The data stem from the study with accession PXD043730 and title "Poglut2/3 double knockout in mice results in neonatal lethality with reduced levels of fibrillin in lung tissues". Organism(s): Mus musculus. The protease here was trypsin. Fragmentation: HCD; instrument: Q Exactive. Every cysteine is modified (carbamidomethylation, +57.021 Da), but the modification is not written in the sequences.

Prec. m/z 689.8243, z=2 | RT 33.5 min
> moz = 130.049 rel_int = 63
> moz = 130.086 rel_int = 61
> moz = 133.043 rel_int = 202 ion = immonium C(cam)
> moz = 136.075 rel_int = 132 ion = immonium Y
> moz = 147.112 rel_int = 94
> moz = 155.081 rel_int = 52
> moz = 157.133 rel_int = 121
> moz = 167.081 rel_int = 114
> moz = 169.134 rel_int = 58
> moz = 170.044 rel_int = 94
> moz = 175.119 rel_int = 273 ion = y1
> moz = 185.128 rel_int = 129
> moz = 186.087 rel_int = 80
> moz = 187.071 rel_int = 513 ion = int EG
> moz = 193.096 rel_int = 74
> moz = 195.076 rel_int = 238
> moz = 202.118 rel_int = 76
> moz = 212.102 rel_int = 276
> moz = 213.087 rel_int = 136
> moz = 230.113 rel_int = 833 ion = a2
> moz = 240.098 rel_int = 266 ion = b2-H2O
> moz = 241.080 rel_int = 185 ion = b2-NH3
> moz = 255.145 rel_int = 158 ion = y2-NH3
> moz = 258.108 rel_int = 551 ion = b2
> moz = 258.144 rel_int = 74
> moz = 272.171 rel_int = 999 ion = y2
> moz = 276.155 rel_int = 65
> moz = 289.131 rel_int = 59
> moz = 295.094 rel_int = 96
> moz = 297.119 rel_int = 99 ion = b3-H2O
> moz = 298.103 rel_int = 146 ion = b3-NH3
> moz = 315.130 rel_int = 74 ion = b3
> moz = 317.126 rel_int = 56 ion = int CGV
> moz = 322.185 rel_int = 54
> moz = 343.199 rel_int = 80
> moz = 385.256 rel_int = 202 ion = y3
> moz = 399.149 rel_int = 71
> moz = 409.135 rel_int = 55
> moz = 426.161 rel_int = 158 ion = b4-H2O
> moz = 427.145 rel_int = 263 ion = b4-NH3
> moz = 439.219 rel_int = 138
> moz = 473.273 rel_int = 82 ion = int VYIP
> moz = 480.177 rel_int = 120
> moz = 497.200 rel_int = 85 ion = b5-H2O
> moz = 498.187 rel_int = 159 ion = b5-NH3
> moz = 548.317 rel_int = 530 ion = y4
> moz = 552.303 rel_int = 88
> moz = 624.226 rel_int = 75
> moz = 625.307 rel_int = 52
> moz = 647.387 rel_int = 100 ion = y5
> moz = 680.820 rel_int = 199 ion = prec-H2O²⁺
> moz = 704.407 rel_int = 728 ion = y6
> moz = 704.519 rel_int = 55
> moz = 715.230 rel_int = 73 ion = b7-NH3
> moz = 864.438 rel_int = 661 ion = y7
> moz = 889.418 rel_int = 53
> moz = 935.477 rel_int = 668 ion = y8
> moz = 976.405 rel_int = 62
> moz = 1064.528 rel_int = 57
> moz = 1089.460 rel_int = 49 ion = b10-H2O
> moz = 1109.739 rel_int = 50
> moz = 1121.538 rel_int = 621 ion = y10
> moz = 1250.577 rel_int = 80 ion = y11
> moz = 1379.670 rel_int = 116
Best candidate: QEGEACGVYIPR
Conf.: 0.99
Also possible: none close
PTMs: only the fixed ones
Elemental formula: C58H91N17O20S
Error: -0.5 ppm
Cleavages seen: 11 of 11
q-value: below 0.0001
Source protein: Insulin-like growth factor-binding protein 2 (Igfbp2, P47877)
Neutral mass: 1377.634 Da